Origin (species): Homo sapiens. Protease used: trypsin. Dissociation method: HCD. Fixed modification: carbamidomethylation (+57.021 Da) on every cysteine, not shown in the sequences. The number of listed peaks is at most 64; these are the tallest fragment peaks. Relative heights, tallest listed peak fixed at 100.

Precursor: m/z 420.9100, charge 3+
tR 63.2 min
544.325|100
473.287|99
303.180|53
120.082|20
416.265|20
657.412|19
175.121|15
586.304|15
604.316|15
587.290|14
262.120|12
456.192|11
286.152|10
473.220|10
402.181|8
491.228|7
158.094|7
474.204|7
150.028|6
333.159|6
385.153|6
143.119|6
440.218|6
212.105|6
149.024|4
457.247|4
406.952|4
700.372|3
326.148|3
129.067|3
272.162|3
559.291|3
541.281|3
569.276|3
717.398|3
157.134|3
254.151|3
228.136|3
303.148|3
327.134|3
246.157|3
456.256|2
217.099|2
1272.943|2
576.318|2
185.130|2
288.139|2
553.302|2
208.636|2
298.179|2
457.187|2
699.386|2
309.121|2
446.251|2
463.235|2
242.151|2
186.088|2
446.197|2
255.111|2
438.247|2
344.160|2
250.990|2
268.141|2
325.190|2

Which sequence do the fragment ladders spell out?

Precursor at m/z 420.9100 and 3+, hence neutral mass 1259.708 Da.

The y ladder begins at 19.018 (water plus a proton) and is read from the C-terminus:
y1 175.121: +156.103 = R
y2 246.157: +71.036 = A
y3 303.180: +57.023 = G
y4 416.265: +113.085 = L/I
y5 473.287: +57.022 = G
y6 544.325: +71.038 = A
y7 657.412: +113.087 = L/I
From the final y ion to the whole peptide (MH+): 603.30 = an open gap

b series from the N-terminal end, starting value H+ (1.007):
b2 262.120: +261.113 = tentatively F + N, order unknown
b3 333.159: +71.039 = A
b5 491.228: +158.069 = tentatively A + S, or G + T, order unknown
b6 604.316: +113.088 = L/I
b7 717.398: +113.082 = L/I

The steps fix [261.113]A[158.069]LLAGLGAR, where a mass stands for residues that they leave open. L = Leu or Ile.

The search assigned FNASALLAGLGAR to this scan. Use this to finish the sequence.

Gap 261.113 -> FN (261.111)
Gap 158.069 -> SA (158.069)
Its calculated mass is 1259.699 Da, and the precursor gives 1259.708.

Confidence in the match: 0.99
Annotated peaks: y6 = 544.33, y5 = 473.29, y3 = 303.18, Imm-F = 120.08, y4 = 416.27, y7 = 657.41, y1 = 175.12, b6-H2O = 586.30, b6 = 604.32, b6-NH3 = 587.29, b2 = 262.12, y3-NH3 = 286.15, b5-H2O = 473.22, b4-H2O = 402.18, b5 = 491.23, y1-NH3 = 158.09, b5-NH3 = 474.20, b3 = 333.16, b7-NH3 = 700.37, AG internal = 129.07, SAL internal = 272.16, b7 = 717.40, AL-CO internal = 157.13, SAL-H2O internal = 254.15, GLG internal = 228.14, y2 = 246.16, y5-NH3 = 456.26, a6 = 576.32, AL internal = 185.13, y4^2 = 208.64, b7-H2O = 699.39, a5 = 463.24, LAG internal = 242.15, NA internal = 186.09, NASA internal = 344.16